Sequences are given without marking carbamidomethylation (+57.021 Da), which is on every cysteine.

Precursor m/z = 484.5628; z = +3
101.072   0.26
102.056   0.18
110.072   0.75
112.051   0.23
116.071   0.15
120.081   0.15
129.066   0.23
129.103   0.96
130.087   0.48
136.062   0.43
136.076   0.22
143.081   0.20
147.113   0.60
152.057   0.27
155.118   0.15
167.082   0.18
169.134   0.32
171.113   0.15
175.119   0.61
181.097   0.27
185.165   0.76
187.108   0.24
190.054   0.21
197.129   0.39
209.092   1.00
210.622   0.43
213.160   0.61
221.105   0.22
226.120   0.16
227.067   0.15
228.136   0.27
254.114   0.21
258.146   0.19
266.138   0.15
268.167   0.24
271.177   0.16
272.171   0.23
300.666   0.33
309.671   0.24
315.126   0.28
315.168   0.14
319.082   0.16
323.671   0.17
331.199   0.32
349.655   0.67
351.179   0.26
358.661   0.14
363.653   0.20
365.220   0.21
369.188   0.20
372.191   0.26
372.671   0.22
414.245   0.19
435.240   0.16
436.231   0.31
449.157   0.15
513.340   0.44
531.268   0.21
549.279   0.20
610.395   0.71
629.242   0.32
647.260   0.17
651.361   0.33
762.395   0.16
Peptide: ERT[+79.9663]PT[+79.9663]PPPVAVK, probable
Modified residues: phosphorylation on T3 and phosphorylation on T5 | Mass error: +3.0 ppm | Matched intensity: 20% | Cleavages seen: 3 of 11 | Source protein: Pre-mRNA-splicing factor cwc22 (msp-1, Q7RX84) | Position in protein: 156-167 | Species: Neurospora crassa | Precursor neutral mass: 1450.667 Da | Stretches of unproven order: E1-P6, P8-V11
Peak annotations:
147.113	y_1
513.340	y_5
610.395	y_6
129.103	y_1-18
130.087	y_1-17
369.188	b_3-98
449.157	b_3-18
647.260	b_5-98
102.056	a_1

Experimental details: The analysed material came from Neurospora crassa. Recorded for this sample: strain: FGSC 2489; genotype: wild type; medium: Vogel's salts, pre-grown on 2% sucrose; treatment: D-glucose; dose: 2 mM; time: 2 minute; extract: IMAC phosphopeptide enrichment. Digestion: trypsin. Measured on Q Exactive.